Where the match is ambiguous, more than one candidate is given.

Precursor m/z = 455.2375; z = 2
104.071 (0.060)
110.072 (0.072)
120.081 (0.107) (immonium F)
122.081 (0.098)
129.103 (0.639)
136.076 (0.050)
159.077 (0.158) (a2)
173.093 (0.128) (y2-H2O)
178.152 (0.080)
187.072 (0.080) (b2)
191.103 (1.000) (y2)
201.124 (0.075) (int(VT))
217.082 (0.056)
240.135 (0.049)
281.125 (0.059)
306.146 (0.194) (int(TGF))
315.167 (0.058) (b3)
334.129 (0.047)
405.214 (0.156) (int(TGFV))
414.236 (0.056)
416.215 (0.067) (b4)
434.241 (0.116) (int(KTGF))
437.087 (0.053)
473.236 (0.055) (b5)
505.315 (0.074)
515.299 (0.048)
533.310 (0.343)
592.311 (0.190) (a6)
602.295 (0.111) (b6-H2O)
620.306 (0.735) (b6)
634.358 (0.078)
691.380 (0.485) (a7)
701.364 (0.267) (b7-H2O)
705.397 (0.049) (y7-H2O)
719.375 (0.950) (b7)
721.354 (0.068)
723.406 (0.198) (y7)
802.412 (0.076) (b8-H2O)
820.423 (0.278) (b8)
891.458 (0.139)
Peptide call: GEKTGFVTA
Confidence: 99%
Next best: none found
PTMs: none
Elemental formula: C40H64N10O14
Theoretical neutral mass: 908.4603 Da
Matched intensity: 73%
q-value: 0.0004
Protein match: Serine/threonine-protein phosphatase 2A regulatory subunit B'' subunit alpha (PPP2R3A, Q06190)
Position in protein: 772-780
Protein's organism: Homo sapiens
Observed mass: 908.460 Da

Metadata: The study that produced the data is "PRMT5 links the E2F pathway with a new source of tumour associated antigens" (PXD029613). Biological source: Homo sapiens. Recorded for this sample: strain: HCT116; material: colon cancer cells. Digestion protocol: none (no protease). Mass spectrometer used: Orbitrap Fusion Lumos.